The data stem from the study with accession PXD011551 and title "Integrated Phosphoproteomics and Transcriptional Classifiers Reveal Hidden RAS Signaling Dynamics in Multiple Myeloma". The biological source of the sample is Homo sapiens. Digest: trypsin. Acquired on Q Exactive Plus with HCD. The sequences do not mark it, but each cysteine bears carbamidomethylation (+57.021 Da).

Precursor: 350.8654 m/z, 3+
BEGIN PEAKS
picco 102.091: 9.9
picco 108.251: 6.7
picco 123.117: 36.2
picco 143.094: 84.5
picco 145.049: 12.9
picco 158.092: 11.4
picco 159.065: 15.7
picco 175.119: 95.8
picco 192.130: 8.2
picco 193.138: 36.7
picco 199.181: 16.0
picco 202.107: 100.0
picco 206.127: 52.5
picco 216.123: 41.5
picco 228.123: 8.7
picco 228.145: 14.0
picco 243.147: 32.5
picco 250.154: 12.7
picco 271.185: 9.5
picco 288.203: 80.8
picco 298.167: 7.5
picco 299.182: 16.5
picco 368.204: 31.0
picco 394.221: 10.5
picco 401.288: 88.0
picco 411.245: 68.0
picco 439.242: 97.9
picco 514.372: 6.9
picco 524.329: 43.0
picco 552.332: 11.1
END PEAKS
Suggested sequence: RAAS(ph)ALLLR
Chance of being right: 0.99
Next best: none in contention
Modifications: phosphorylation on S4 | Elemental formula: C42H80N15O14P | Monoisotopic mass: 1049.5747 Da | Bond coverage: 6 of 8 | From protein: Iron-sulfur cluster assembly enzyme ISCU (ISCU, Q9H1K1) | Residues: 11-19 | Taxon: Homo sapiens
Assignments: 175.119 = y1, 288.203 = y2, 401.288 = y3, 514.372 = y4, 228.145 = b2, 299.182 = b3, 158.092 = y1-NH3, 368.204 = b4-H3PO4, 439.242 = b5-H3PO4, 271.185 = a3